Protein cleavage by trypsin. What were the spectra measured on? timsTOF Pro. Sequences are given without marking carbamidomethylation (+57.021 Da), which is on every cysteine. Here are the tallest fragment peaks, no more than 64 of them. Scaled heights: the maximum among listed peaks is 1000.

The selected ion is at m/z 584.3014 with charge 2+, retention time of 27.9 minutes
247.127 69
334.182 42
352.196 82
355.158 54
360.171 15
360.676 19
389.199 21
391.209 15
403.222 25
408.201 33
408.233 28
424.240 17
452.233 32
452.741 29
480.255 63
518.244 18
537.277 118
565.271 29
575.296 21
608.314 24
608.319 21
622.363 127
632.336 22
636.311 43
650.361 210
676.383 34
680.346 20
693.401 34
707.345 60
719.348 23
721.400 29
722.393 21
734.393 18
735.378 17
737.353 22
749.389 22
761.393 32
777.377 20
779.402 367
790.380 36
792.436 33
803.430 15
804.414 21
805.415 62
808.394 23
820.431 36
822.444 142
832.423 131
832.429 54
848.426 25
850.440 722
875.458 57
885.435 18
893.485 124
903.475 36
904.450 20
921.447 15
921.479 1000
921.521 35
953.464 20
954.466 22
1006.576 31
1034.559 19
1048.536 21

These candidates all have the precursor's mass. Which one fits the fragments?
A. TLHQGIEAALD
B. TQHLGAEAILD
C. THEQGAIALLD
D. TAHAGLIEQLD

(A)
Matches among the b and y ions: 12 for A, 8 for B, 5 for C and 3 for D.

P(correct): 0.99
Peak assignments: 247.127 y2, 352.196 b3, 389.199 y4, 452.233 b9-18^2, 480.255 b4, 518.244 y5, 537.277 b5, 575.296 precursor-18^2, 622.363 a6, 650.361 b6, 761.393 b7-18, 779.402 b7, 822.444 a8, 832.429 b8-18, 850.440 b8, 893.485 a9, 904.450 b9-17, 921.479 b9, 953.464 y9, 954.466 y9 13C, 1034.559 b10, 1048.536 y10-18